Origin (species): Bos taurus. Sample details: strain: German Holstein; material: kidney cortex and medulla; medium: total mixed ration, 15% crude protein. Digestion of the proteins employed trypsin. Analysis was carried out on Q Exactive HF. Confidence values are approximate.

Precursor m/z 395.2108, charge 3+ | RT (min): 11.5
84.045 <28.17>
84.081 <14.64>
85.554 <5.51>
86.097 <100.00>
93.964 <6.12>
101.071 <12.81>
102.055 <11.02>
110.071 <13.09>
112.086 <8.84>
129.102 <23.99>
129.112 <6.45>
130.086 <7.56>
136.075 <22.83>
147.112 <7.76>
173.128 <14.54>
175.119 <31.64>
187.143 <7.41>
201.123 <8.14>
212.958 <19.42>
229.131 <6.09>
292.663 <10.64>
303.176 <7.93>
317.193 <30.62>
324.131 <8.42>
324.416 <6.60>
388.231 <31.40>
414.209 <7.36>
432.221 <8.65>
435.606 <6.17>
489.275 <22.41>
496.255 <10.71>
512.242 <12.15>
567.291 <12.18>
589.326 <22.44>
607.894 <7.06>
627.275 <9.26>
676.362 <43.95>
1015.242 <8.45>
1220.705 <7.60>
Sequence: TGSHLAQTAAAR
Confidence in the match: 99%
Competing matches: nothing close
PTMs: none | Mass error: +0.0 ppm | Precursor neutral mass: 1182.611 Da | Residues whose order the peaks leave open: T1-L5
Explained peaks: 84.045 immonium Q-NH3, 86.097 immonium L/I, 101.071 immonium Q, 110.071 immonium H, 112.086 immonium R-NH3, 129.112 immonium R, 175.119 y1, 229.131 y2-NH3, 317.193 y3, 388.231 y4, 489.275 y5, 496.255 b5, 567.291 b6